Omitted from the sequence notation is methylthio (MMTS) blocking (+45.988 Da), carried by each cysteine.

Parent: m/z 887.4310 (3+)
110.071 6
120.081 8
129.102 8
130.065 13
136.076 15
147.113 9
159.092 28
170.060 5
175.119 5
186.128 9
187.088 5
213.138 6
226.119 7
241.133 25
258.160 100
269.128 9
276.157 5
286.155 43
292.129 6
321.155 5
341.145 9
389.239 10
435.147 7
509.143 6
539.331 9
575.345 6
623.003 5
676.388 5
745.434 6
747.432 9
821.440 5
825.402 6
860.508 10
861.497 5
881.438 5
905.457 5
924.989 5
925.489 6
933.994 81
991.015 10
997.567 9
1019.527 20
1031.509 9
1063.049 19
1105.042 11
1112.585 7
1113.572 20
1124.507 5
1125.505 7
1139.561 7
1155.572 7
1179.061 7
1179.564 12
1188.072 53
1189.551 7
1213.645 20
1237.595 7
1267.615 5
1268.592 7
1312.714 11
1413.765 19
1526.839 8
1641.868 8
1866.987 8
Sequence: WVCTSGNPQDLTVTDHLATSVLEK
ID confidence: confident
Alternative assignments: none
Precursor mass error: +3.4 ppm | Matched intensity: 75% | Bond coverage: 21 of 23 | Protein match: Urocanate hydratase (Uroc1, D3ZIC2) | Location: 451-474 | Precursor neutral mass: 2659.271 Da | Order not fixed by the main ion series: P8-Q9, S20-V21
Ions assigned: immonium H at 110.071; y1-H2O at 129.102; y1 at 147.113; immonium W at 159.092; internal PQ at 226.119; a2 at 258.160; y2 at 276.157; b2 at 286.155; internal PQD at 341.145; y3 at 389.239; b3 at 435.147; y5 at 575.345; y6 at 676.388; y7 at 747.432; y15++ at 821.440; y23+++ at 825.402; y8 at 860.508; y17-H2O++ at 924.989; y17-NH3++ at 925.489; y17++ at 933.994; y18++ at 991.015; y9 at 997.567; y19++ at 1019.527; y20++ at 1063.049; y21-NH3++ at 1105.042; y10 at 1112.585; y21++ at 1113.572; y22-H2O++ at 1179.061; y22-NH3++ at 1179.564; y22++ at 1188.072; y11 at 1213.645; y23++ at 1237.595; y12 at 1312.714; y13 at 1413.765; y14 at 1526.839; y15 at 1641.868; y17 at 1866.987

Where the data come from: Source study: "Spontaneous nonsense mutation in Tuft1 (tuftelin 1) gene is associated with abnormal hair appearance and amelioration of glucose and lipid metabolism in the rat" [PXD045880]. The sample material stems from Rattus norvegicus. The study asks how a spontaneous nonsense mutation in the Tuft1 gene, found in the BXH6 recombinant inbred rat strain, affects glucose and lipid metabolism. Liver proteomes of four wild-type and four Tuft1 mutant BXH6 rats were compared by label-free DDA proteomics. Sample details: strain: BXH6 recombinant inbred; material: liver; genotype: wild type. The digesting enzyme was trypsin. Instrument = Orbitrap Exploris 480; fragmentation = HCD.